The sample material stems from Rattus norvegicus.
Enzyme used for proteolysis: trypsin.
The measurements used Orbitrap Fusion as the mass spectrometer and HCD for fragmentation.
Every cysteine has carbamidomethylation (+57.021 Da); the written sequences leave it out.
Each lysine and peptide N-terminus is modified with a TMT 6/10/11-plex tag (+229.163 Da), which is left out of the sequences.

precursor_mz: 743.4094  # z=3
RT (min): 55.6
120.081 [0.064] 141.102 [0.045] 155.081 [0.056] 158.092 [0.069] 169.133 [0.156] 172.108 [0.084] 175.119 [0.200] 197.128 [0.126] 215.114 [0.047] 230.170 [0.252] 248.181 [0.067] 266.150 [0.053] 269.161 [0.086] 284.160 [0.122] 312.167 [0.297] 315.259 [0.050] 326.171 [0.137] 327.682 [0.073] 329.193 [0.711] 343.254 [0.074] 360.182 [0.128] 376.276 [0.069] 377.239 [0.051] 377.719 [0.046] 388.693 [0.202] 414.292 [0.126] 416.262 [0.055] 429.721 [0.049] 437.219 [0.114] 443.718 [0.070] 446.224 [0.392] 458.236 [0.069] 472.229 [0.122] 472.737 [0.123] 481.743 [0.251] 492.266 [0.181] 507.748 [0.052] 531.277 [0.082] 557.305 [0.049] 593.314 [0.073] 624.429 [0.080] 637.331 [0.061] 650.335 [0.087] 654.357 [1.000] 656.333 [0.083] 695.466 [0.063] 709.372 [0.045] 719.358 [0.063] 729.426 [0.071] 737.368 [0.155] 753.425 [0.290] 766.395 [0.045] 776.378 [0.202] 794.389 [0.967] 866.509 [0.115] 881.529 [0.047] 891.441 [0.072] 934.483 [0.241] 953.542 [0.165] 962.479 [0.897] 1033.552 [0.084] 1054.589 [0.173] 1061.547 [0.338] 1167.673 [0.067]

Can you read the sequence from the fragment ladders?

Precursor m/z 743.4094 at 3+ works out to 2227.206 Da neutral mass.

Series: y; read from: C-terminus; start: water plus a proton (19.018):
y1 175.119: +156.101 = R
y3 329.193: +154.074 = a mass that would fit G + P
y4 458.236: +129.043 = E
y5 557.305: +99.069 = V
y6 654.357: +97.052 = P
y7 753.425: +99.068 = V
y8 866.509: +113.084 = L/I
y9 953.542: +87.033 = S
y10 1054.589: +101.047 = T
y11 1167.673: +113.084 = L/I
Beyond the last y ion, up to the whole peptide (MH+): 1060.54 = residues left unassigned

Reading from the N-terminal end, the b series starts at a proton (1.007):
b1 377.239: +376.232 = F with the terminal +229.16
b2 492.266: +115.027 = D
b3 593.314: +101.048 = T
b4 650.335: +57.021 = G
b5 737.368: +87.033 = S
b6 794.389: +57.021 = G
b7 891.441: +97.052 = P
b8 962.479: +71.038 = A
b9 1061.547: +99.068 = V

That gives FDTGSGPAVLTSLVPVE(154.074 Da)R; these steps do not settle the rest. Read L as L or I.

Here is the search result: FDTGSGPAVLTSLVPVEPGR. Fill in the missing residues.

154.074: PG, 154.074 by calculation
Calculated mass 2227.205 Da; observed 2227.206 Da.

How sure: 0.99
Fragment ions: 175.119 y1, 329.193 y3, 458.236 y4, 557.305 y5, 654.357 y6, 327.682 y6++, 753.425 y7, 866.509 y8, 953.542 y9, 1054.589 y10, 1167.673 y11, 377.239 b1, 492.266 b2, 593.314 b3, 650.335 b4, 737.368 b5, 794.389 b6, 891.441 b7, 962.479 b8, 1061.547 b9, 158.092 y1-NH3, 215.114 y2-NH3, 312.167 y3-NH3, 637.331 y6-NH3, 719.358 b5-H2O, 776.378 b6-H2O, 709.372 a5, 766.395 a6, 934.483 a8, 1033.552 a9, 155.081 int GP, 169.133 int VP-CO, 197.128 int VP, 326.171 int PVE, 120.081 immonium F, 230.170 cleaved tag